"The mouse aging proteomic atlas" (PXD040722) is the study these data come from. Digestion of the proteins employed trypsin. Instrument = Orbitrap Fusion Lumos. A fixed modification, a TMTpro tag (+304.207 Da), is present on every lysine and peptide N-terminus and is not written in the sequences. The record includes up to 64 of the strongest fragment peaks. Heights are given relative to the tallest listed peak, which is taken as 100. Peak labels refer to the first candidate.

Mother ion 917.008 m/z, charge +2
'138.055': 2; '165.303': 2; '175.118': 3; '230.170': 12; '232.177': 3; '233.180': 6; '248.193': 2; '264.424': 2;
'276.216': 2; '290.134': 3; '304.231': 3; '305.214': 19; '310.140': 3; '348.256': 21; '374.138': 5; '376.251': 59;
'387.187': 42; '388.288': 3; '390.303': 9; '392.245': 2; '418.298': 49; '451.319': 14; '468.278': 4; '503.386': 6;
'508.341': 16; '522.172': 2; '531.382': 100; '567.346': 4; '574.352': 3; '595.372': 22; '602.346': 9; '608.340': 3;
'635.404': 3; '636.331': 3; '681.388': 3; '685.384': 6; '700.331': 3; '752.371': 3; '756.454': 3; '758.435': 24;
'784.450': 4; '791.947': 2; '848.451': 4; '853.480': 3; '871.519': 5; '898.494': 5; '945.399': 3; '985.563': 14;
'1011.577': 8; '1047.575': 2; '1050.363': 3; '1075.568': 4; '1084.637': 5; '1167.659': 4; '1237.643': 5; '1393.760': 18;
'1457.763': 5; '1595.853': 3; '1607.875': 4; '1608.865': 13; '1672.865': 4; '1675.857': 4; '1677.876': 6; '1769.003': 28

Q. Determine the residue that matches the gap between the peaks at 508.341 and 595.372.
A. The two peaks differ by 87.031; this matches serine (S), residue mass 87.032.

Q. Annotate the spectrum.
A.
451.319 → y1+
508.341 → y2+
595.372 → y3+
758.435 → y4+
871.519 → y5+
985.563 → y6+
1084.637 → y7+
1457.763 → y10+
376.251 → b1+
602.346 → b3+
848.451 → b5+
1075.568 → b7+
1393.760 → y10-CH4SO+
685.384 → b4-CH4SO+
784.450 → b5-CH4SO+
898.494 → b6-CH4SO+
1011.577 → b7-CH4SO+
348.256 → a1+
574.352 → a3+
1047.575 → a7+
374.138 → int PEM[Oxidation]
700.331 → int PEM[Oxidation]VNL
305.214 → intact tag

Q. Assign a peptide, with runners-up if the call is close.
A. APEM[Oxidation]VNLYSGK
Confidence: confident, 99%

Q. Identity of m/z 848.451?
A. It is b5+ at m/z 848.451: the first 5 residues (APEMV), charge 1+.

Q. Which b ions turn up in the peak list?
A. b1, b3, b5 and b7.

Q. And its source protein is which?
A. AP2-associated protein kinase 1 (Aak1, Q3UHJ0), residues 227 to 237.